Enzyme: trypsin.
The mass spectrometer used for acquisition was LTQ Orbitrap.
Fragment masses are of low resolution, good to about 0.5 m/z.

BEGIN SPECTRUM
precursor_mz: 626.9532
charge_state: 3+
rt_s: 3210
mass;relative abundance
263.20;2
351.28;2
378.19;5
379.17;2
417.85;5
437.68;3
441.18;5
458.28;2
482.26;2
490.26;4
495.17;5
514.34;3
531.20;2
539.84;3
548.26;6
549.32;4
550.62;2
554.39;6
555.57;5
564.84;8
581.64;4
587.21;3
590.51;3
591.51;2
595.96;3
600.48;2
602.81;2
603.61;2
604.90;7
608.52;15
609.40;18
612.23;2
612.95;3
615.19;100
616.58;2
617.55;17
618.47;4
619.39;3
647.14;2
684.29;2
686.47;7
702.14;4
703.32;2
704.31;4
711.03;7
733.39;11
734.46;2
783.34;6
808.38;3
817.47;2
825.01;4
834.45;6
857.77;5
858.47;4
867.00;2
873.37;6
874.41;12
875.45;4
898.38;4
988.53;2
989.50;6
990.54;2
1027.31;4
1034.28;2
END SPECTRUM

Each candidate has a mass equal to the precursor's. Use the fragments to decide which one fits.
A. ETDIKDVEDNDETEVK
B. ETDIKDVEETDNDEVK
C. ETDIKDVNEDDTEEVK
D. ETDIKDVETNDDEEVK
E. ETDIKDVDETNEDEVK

Answer: E
Ion types: b and y; matched: 13 for A, 11 for B, 14 for C, 12 for D and 17 for E.

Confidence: almost certain, 99%
Assignments: 482.26 (y8++); 490.26 (y4+); 539.84 (y9++); 587.21 (b5+); 711.03 (y12++); 733.39 (y6+); 734.46 (y6+ iso1); 825.01 (y14++); 834.45 (y7+)